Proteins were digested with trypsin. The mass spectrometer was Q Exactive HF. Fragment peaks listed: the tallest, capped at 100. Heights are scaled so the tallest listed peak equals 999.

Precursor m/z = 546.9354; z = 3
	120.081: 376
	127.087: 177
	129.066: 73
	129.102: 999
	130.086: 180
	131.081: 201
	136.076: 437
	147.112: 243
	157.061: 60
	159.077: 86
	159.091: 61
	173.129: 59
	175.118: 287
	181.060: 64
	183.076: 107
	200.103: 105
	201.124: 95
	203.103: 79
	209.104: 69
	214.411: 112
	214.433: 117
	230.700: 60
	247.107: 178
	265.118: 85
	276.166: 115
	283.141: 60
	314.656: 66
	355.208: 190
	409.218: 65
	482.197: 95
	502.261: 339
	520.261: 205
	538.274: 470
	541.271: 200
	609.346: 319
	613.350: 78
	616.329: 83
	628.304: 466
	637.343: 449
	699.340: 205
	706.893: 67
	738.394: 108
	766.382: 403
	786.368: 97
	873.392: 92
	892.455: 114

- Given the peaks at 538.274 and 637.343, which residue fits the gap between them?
  The observed gap, 99.069, agrees with the residue mass of valine (V), 99.068.

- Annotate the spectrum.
  immonium F at 120.08; y1-H2O at 129.10; y1-NH3 at 130.09; int SA-CO at 131.08; y1 at 147.11; int SA at 159.08; y2-NH3 at 201.12; int HA at 209.10; y6++ at 314.66; y3 at 355.21; b4-H2O at 520.26; b4 at 538.27; y5 at 541.27; a5 at 609.35; y6 at 628.30; b5 at 637.34; y7 at 699.34; a6 at 738.39; b6 at 766.38; y8 at 786.37; y9 at 873.39

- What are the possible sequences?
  {"RFFSVESSASGEHAK": "confident"}